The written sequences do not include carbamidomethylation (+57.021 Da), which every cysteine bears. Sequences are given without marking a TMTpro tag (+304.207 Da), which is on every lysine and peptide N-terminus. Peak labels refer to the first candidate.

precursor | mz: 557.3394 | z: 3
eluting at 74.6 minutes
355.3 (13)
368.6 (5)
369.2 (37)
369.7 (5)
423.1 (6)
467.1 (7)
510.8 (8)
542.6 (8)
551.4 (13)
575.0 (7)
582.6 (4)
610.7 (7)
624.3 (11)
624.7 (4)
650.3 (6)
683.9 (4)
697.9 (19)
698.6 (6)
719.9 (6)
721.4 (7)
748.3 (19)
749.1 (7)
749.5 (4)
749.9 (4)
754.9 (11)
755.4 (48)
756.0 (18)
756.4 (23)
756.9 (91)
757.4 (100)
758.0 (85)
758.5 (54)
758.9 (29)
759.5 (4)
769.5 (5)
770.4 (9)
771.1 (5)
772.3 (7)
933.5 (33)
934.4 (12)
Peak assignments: y3 = 423.1 | y5 = 650.3 | y7 = 933.5 | b1^2 = 369.2 | b3^2 = 510.8 | b4^2 = 575.0 | b5^2 = 624.3 | b6^2 = 697.9 | b7^2 = 748.3 | p-H2O^3 = 551.4 | y7 13C = 934.4
Interpretation: KPWQVFTR (very strong)
PTMs: only the fixed ones | Molecular formula: C67[13C]14H126N16[15N]4O17 | Theoretical neutral mass: 1668.9961 Da | Backbone bonds with an ion: 6 of 7

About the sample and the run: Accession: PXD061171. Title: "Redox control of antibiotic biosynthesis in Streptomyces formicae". The sample analysed here came from Streptomyces formicae. The sample: material: whole-cell biomass; medium: SFM agar; time: 5 days growth. Peptides were generated by digestion with trypsin. The instrument was Orbitrap Eclipse, and the fragmentation method was CID. Low-resolution MS/MS; allow 0.5 m/z on fragment masses.